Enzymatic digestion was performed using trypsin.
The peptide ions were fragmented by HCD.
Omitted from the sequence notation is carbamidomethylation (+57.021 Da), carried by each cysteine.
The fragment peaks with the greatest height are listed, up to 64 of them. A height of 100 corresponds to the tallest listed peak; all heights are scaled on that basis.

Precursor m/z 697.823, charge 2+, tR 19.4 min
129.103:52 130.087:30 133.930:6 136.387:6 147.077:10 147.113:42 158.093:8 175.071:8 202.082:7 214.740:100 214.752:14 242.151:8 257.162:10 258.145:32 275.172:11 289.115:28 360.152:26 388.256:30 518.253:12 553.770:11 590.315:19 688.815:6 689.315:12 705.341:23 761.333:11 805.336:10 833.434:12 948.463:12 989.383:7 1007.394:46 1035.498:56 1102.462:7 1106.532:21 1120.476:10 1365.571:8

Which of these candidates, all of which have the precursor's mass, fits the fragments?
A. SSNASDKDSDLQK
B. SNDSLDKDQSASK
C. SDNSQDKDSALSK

The answer is A. Tally of matched b and y ions: 17 for A, 2 for B and 1 for C.

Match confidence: confident
Marked peaks: [(1035.498, "y9"), (129.103, "y1-H2O"), (1007.394, "b10"), (147.113, "y1"), (258.145, "y2-NH3"), (130.087, "y1-NH3"), (388.256, "y3"), (289.115, "b3"), (360.152, "b4"), (705.341, "y6"), (1106.532, "y10"), (590.315, "y5"), (948.463, "y8"), (833.434, "y7"), (518.253, "y9 2+"), (689.315, "precursor-NH3 2+"), (275.172, "y2"), (553.770, "y10 2+"), (147.077, "a2"), (257.162, "y2-H2O"), (805.336, "b8"), (1120.476, "b11"), (175.071, "b2"), (242.151, "int(LQ)"), (989.383, "b10-H2O"), (202.082, "int(SN)"), (1102.462, "b11-H2O"), (688.815, "precursor-H2O 2+")]